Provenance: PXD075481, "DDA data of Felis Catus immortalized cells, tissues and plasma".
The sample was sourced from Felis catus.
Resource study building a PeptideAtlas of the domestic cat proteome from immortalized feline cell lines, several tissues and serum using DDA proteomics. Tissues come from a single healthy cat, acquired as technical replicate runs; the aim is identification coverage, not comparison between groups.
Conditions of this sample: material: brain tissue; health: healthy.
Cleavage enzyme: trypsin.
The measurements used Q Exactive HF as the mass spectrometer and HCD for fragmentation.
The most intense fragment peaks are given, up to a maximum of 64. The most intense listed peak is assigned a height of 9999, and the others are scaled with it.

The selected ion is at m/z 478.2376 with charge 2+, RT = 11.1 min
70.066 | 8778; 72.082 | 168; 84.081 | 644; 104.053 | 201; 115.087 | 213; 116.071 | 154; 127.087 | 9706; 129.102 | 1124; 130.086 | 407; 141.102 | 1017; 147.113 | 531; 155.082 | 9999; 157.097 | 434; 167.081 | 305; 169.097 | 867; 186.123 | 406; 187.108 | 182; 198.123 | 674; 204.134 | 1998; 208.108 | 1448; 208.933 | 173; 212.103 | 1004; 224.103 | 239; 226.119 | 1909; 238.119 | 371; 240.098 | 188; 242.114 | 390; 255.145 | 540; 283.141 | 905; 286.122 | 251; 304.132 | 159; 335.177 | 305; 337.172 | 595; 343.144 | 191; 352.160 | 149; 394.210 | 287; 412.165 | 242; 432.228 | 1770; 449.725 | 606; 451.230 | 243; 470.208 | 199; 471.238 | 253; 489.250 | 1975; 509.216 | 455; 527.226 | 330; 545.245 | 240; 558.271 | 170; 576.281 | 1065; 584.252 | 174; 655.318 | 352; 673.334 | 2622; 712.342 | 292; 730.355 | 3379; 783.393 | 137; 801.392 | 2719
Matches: {"GPAGPSGPMGK": "firm"}
Elemental formula: C40H66N12O13S
Mass error: +1.4 ppm
Explained intensity: 92%
Protein match: Fibrillar collagen NC1 domain-containing protein (COL1A2, A0ABI7WFR3)
Residues: 1055-1065
Species: Felis catus
Assigned peaks:
70.066 → imm P
84.081 → imm K-NH3
104.053 → imm M
127.087 → a2
129.102 → y1-H2O
130.086 → y1-NH3
141.102 → internal-PA-CO
147.113 → y1
155.082 → b2
169.097 → internal-PA
186.123 → y2-H2O
187.108 → y2-NH3
198.123 → a3
204.134 → y2
208.108 → b3-H2O
224.103 → internal-GPS-H2O
226.119 → b3
242.114 → internal-GPS
255.145 → a4
283.141 → b4
286.122 → internal-GPM
335.177 → y3
337.172 → y7^2
343.144 → internal-GPMG
432.228 → y4
449.725 → y10^2
470.208 → internal-PSGPM
489.250 → y5
527.226 → internal-PSGPMG
558.271 → y6-H2O
576.281 → y6
655.318 → y7-H2O
673.334 → y7
712.342 → y8-H2O
730.355 → y8
801.392 → y9